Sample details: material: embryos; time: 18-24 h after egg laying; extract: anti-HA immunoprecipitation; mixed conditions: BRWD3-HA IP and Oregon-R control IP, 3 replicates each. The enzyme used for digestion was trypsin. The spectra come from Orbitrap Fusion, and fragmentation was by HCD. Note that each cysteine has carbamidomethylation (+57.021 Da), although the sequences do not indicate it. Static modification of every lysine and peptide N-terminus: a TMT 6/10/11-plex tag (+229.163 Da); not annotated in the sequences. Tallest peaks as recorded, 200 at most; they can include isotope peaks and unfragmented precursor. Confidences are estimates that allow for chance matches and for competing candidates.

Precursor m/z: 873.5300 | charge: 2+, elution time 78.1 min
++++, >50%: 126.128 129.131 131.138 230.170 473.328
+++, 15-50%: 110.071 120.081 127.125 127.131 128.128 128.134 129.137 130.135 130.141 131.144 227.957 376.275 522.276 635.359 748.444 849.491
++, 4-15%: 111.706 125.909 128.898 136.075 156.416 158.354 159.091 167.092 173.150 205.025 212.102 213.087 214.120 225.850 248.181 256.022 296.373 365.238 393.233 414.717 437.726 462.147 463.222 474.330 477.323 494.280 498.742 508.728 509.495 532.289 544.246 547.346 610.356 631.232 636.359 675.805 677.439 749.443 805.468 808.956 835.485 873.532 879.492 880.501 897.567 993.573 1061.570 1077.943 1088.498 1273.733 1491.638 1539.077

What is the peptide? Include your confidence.
YELLTPN(deam)VIPK
Estimated probability: 98%

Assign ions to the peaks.
* 126.128 = reporter ion
* 127.125 = reporter ion
* 127.131 = reporter ion
* 128.128 = reporter ion
* 128.134 = reporter ion
* 129.131 = reporter ion
* 129.137 = reporter ion
* 130.135 = reporter ion
* 130.141 = reporter ion
* 131.138 = reporter ion
* 131.144 = reporter ion
* 136.075 = imm. Y
* 213.087 = internal PN(deam)
* 230.170 = whole tag
* 365.238 = a1
* 376.275 = y1
* 393.233 = b1
* 473.328 = y2
* 474.330 = y2 isotope
* 494.280 = a2
* 522.276 = b2
* 547.346 = y8-H2O++
* 635.359 = b3
* 636.359 = b3 isotope
* 748.444 = b4
* 749.443 = b4 isotope
* 849.491 = b5
* 897.567 = y6
* 1061.570 = b7
* 1273.733 = b9